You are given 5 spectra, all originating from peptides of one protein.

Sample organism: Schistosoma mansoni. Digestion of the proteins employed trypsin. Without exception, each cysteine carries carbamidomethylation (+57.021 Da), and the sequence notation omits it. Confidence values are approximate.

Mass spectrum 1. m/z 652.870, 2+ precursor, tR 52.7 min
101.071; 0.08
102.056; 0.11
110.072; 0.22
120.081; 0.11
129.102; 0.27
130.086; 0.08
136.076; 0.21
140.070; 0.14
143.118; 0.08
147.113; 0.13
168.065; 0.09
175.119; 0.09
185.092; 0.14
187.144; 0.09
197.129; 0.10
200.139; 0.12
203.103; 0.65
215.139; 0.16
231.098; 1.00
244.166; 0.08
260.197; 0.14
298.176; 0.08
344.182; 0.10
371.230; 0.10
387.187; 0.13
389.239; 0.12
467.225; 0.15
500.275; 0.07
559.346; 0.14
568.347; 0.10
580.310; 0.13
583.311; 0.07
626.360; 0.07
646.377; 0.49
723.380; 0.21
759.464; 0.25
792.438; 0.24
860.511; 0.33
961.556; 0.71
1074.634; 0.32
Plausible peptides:
1. TEITTLSGIEIK	firm
Marked peaks: 147.113 is y1; 260.197 is y2; 389.239 is y3; 559.346 is y5; 646.377 is y6; 759.464 is y7; 860.511 is y8; 961.556 is y9; 1074.634 is y10; 231.098 is b2; 344.182 is b3; 129.102 is y1-18; 130.086 is y1-17; 371.230 is y3-18; 203.103 is a2; 187.144 is internal-IT-28; 197.129 is internal-IT-18; 215.139 is internal-IT; 387.187 is internal-SGIE; 102.056 is immonium E

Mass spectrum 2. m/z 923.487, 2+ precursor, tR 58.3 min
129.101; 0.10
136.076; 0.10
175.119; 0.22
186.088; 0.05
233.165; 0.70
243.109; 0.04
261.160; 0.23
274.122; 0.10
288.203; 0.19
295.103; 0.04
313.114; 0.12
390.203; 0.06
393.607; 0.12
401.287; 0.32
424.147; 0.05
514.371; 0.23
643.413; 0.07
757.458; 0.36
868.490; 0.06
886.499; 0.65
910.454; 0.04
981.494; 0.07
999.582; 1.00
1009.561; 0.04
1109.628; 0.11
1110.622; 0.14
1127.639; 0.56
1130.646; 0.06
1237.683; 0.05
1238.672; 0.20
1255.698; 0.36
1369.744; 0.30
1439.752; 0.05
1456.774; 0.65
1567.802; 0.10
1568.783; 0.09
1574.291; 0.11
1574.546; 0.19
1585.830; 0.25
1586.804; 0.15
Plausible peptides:
1. FIESNQQLENEIILR	firm
Marked peaks: 175.119 is y1; 288.203 is y2; 401.287 is y3; 514.371 is y4; 643.413 is y5; 757.458 is y6; 886.499 is y7; 999.582 is y8; 1127.639 is y9; 1255.698 is y10; 1369.744 is y11; 1456.774 is y12; 1585.830 is y13; 261.160 is b2; 390.203 is b3; 868.490 is y7-18; 1109.628 is y9-18; 1110.622 is y9-17; 1237.683 is y10-18; 1238.672 is y10-17; 1439.752 is y12-17; 1567.802 is y13-18; 1568.783 is y13-17; 233.165 is a2; 243.109 is internal-NQ

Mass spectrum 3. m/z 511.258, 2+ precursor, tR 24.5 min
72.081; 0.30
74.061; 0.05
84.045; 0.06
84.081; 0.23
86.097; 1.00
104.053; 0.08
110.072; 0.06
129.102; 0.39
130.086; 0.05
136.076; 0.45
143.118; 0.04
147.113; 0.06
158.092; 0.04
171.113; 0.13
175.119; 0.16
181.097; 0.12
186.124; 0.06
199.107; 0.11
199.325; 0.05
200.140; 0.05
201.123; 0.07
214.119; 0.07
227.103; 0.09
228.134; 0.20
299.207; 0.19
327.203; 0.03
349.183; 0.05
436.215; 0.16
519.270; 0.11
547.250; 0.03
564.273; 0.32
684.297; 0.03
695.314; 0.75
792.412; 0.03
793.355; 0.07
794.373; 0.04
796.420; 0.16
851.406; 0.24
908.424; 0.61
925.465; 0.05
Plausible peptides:
1. IGGVMQSSSR	firm
Marked peaks: 175.119 is y1; 349.183 is y3; 436.215 is y4; 564.273 is y5; 695.314 is y6; 851.406 is y8; 908.424 is y9; 171.113 is b2; 228.134 is b3; 327.203 is b4; 158.092 is y1-17; 547.250 is y5-17; 143.118 is a2; 200.140 is a3; 299.207 is a4; 214.119 is internal-GGV; 72.081 is immonium V; 84.045 is immonium Q-17; 86.097 is immonium L/I; 104.053 is immonium M

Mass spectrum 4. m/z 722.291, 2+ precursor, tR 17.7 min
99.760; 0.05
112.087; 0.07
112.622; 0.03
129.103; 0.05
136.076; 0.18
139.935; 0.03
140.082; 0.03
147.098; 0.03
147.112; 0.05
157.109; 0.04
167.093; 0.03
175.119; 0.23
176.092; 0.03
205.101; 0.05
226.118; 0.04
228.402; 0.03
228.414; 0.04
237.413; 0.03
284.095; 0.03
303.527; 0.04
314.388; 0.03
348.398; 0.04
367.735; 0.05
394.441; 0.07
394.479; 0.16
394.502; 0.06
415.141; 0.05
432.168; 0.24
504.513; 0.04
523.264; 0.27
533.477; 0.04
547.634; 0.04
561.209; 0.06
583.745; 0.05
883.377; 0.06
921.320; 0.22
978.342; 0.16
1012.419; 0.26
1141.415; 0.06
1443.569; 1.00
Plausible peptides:
1. RCDECAEGYQR	firm
Marked peaks: 175.119 is y1; 523.264 is y4; 883.377 is y7; 1012.419 is y8; 432.168 is b3; 561.209 is b4; 921.320 is b7; 978.342 is b8; 1141.415 is b9; 157.109 is y1-18; 415.141 is b3-17; 1443.569 is p; 112.087 is immonium R-17; 136.076 is immonium Y

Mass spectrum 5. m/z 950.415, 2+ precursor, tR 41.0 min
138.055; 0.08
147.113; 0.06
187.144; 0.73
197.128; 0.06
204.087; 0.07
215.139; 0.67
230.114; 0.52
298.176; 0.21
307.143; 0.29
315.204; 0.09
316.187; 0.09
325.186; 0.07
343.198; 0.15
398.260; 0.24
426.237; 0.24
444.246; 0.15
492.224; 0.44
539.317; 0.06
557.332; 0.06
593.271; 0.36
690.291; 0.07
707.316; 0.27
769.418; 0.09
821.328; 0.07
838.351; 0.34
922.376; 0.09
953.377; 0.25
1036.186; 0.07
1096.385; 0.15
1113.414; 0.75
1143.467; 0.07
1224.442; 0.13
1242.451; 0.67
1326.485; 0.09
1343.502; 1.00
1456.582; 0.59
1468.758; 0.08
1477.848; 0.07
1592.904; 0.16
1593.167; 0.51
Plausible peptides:
1. TLTQLTECDMNTGQCK	firm
Marked peaks: 147.113 is y1; 307.143 is y2; 492.224 is y4; 593.271 is y5; 707.316 is y6; 838.351 is y7; 953.377 is y8; 1113.414 is y9; 1242.451 is y10; 1343.502 is y11; 1456.582 is y12; 215.139 is b2; 316.187 is b3; 444.246 is b4; 557.332 is b5; 690.291 is y6-17; 821.328 is y7-17; 1096.385 is y9-17; 1224.442 is y10-18; 1326.485 is y11-17; 197.128 is b2-18; 298.176 is b3-18; 426.237 is b4-18; 539.317 is b5-18; 769.418 is b7-18; 187.144 is a2; 230.114 is internal-TQ; 325.186 is internal-LTQ-18; 343.198 is internal-LTQ

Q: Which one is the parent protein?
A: Laminin subunit alpha-1 (A0A5K4FDV5).